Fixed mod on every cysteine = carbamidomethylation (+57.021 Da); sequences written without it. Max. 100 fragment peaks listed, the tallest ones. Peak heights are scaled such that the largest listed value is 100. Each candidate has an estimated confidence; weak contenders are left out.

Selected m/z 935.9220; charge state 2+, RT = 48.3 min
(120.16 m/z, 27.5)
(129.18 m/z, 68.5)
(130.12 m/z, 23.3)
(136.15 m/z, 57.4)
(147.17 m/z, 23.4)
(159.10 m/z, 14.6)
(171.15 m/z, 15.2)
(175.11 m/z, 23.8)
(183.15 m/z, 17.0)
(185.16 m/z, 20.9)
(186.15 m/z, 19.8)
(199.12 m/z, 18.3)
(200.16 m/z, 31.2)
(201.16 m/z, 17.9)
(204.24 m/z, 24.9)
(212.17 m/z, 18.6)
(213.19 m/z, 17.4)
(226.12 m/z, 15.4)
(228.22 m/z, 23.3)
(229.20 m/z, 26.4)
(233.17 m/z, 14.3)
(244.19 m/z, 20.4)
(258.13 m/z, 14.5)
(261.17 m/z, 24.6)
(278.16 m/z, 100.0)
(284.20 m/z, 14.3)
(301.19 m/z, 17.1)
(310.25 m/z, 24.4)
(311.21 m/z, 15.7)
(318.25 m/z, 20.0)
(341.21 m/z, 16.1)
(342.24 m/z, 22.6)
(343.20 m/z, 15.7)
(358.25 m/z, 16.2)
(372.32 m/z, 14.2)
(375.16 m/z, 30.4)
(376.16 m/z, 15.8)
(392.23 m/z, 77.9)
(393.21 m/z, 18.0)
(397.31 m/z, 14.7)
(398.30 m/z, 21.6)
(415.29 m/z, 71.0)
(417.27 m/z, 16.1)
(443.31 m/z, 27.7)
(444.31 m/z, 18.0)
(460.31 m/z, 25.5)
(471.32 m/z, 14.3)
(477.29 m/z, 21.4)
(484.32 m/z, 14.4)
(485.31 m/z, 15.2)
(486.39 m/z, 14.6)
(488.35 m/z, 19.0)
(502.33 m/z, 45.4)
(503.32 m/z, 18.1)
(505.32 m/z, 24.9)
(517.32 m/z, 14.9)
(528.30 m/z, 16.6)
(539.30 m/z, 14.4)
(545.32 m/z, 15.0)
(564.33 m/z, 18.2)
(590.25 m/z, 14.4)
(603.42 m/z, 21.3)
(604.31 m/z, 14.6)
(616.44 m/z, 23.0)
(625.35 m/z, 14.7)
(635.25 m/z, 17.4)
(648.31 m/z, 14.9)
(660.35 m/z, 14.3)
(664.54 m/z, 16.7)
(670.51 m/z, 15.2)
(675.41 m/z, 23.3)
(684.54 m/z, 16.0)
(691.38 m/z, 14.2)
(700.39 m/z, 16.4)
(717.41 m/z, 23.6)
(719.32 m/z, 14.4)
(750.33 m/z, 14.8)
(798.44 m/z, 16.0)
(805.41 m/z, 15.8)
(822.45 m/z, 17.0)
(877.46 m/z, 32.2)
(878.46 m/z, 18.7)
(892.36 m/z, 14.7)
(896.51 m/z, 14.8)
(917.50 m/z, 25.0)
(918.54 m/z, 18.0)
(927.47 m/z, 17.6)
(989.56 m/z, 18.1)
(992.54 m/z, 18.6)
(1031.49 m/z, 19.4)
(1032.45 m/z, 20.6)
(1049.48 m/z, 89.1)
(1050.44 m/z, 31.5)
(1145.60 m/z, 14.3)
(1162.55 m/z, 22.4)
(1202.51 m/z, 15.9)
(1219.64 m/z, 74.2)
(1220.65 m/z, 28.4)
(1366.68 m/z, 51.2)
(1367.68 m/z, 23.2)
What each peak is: b2 = 278.16, y10 = 1049.48, b3 = 392.23, y12 = 1219.64, y4 = 415.29, y1-H2O = 129.18, y13 = 1366.68, y5 = 502.33, y8 = 877.46, y10 isotope = 1050.44, b3-NH3 = 375.16, y12 isotope = 1220.65, imm. F = 120.16, y2 = 204.24, b4 = 505.32, b2-NH3 = 261.17, y7 = 717.41, y1 = 147.17, y13 isotope = 1367.68, y6 = 616.44, y11 = 1162.55, y4-NH3 = 398.30, a4 = 477.29, y10-NH3 = 1032.45, y3 = 318.25, y10-H2O = 1031.49, b4-NH3 = 488.35, y8 isotope = 878.46, y9 = 992.54, y5 isotope = 503.32, b3 isotope = 393.21, b5-NH3 = 635.25, y3-NH3 = 301.19, b7 = 822.45, y7-NH3 = 700.39, b7-NH3 = 805.41, y5-NH3 = 485.31, y4-H2O = 397.31, y5-H2O = 484.32, y11-NH3 = 1145.60, b6-H2O = 691.38
Rank 1: YNNIFGIGDCTNSPNGK
Est. probability: 99%
Molecular formula: C79H119N23O28S
Mass error: -1.1 ppm
Matched intensity: 54%
Bonds covered: 15 of 16
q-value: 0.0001
Protein: Sulfide:quinone oxidoreductase, mitochondrial (A0A913XAE6)
Neutral mass: 1869.829 Da
Stretches of unproven order: Y1-N2

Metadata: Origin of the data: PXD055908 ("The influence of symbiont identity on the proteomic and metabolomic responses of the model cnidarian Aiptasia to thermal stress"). The biological source of the sample is Exaiptasia diaphana. The sample: material: host tissue fraction (symbionts removed). The protein sample was treated with trypsin for digestion. The instrument in this experiment was Orbitrap Fusion Lumos; ions were fragmented by HCD. Fragment tolerance: 0.5 m/z.